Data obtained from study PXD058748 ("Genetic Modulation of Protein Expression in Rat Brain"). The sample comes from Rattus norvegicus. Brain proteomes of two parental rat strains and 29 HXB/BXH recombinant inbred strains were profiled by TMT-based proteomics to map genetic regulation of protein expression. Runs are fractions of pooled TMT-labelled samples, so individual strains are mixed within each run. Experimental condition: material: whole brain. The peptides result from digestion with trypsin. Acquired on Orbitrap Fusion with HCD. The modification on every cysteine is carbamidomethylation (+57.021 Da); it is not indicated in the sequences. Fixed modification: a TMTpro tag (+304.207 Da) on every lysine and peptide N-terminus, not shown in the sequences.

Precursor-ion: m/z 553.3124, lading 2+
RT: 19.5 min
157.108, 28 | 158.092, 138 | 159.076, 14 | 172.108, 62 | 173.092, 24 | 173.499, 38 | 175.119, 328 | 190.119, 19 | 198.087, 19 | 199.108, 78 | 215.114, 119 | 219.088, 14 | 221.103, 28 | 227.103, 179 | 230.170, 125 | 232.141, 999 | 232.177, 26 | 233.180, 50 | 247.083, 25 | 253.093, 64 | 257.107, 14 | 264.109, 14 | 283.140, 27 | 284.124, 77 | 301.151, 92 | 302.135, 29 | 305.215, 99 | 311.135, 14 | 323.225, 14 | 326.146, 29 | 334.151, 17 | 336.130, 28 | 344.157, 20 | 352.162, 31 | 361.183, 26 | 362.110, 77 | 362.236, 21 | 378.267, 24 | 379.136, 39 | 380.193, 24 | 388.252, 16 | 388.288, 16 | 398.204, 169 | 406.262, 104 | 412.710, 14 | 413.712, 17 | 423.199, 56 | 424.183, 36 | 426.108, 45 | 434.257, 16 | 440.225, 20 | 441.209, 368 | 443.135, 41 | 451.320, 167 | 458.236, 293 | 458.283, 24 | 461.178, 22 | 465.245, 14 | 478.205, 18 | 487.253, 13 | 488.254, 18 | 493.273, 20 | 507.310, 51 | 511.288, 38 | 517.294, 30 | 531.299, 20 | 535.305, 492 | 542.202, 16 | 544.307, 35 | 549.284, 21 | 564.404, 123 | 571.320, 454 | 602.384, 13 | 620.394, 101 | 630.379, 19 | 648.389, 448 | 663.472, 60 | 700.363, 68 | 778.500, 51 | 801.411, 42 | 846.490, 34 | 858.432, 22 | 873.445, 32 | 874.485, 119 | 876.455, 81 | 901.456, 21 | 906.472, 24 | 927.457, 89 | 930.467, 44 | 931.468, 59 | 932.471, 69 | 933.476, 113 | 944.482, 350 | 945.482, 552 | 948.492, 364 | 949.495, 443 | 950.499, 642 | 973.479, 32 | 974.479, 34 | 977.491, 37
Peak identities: 232.141 [y2]; 535.305 [b2]; 571.320 [y5]; 648.389 [b3]; 441.209 [y4-NH3]; 175.119 [y1]; 458.236 [y4]; 227.103 [PE internal]; 158.092 [y1-NH3]; 874.485 [b5]; 215.114 [y2-NH3]; 406.262 [b1]; 620.394 [a3]; 305.215 [tag ion]; 199.108 [PE-CO internal]; 284.124 [PEG internal]; 700.363 [y6]; 507.310 [a2]; 544.307 [parent-H2O^2]; 846.490 [a5]; 517.294 [b2-H2O]; 157.108 [y1-H2O]; 361.183 [y3]; 378.267 [a1]; 440.225 [y4-H2O]; 344.157 [y3-NH3]; 630.379 [b3-H2O]
Top hit: TELPEGR
Chance of being right: 99%
Mods: only the fixed ones
Elemental formula: C41[13C]7H81N11[15N]2O16
Precursor error: +0.2 ppm
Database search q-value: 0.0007
Observed mass: 1104.610 Da
Order not fixed by the main ion series: none